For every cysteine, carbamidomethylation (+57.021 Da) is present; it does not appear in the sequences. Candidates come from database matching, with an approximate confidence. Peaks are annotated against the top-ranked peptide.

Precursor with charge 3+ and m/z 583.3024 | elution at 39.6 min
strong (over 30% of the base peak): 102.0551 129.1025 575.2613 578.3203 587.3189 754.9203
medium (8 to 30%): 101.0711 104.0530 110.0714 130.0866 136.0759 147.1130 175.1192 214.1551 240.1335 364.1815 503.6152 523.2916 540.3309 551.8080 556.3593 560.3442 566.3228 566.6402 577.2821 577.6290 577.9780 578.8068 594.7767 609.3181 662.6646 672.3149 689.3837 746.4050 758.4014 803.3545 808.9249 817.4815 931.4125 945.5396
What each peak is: {"101.0711": "immonium Q", "102.0551": "immonium E", "104.0530": "immonium M", "129.1025": "y1-H2O", "130.0866": "y1-NH3", "147.1130": "y1", "560.3442": "y5", "575.2613": "b5", "577.6290": "p-NH3^3+", "578.8068": "y10-NH3^2+", "587.3189": "y10^2+", "594.7767": "b10^2+", "672.3149": "b6", "689.3837": "y6", "758.4014": "y13^2+", "803.3545": "b7", "808.9249": "y14^2+", "817.4815": "y7", "931.4125": "b8", "945.5396": "y8"}
Peptide: MTARDPMQKELATQK - 99%
Mods: none
Elemental formula: C72H126N22O24S2
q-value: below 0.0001
Neutral mass: 1746.885 Da
Order not fixed by the main ion series: A3-D5, L11-Q14

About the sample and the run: Experimental condition: material: tempeh; extract: SDS lysate, S-Trap tryptic peptides. The proteins underwent trypsin digestion. Fragmentation by HCD; spectra measured on Orbitrap Exploris 480.